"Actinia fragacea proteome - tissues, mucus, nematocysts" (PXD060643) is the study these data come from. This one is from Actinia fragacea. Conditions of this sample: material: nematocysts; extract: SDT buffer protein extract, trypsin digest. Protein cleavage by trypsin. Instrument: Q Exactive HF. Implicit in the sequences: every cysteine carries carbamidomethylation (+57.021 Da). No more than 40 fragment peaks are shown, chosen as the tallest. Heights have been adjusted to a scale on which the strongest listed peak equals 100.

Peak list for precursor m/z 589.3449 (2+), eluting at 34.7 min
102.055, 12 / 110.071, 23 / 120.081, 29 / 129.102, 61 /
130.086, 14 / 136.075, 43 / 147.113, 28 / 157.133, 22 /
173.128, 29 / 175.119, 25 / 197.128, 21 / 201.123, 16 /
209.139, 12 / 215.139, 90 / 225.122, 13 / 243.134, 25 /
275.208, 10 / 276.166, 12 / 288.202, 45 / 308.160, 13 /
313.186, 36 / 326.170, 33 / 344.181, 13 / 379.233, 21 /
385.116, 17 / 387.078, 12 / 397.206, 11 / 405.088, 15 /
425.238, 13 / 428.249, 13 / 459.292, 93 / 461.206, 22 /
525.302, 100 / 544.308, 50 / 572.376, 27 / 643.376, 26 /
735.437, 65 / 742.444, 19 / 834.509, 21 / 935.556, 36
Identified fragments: a(1) (102.055), y(1)-H2O (129.102), y(1)-NH3 (130.086), Imm-Y (136.075), y(1) (147.113), internal TV-CO (173.128), internal TV (201.123), a(2) (215.139), b(2)-H2O (225.122), b(2) (243.134), y(2) (275.208), internal PSK (313.186), b(3)-H2O (326.170), b(3) (344.181), b(4)-H2O (425.238), y(4) (459.292), y(5) (572.376), y(6) (735.437), y(7) (834.509), y(8) (935.556)
Proposed peptide: ELTVYLPSKK (confidence 99%)
Modifications: none; Elemental formula: C55H92N12O16; Calculated mass: 1176.6754 Da; Mass error: -0.2 ppm; Cleavages seen: 7 of 9; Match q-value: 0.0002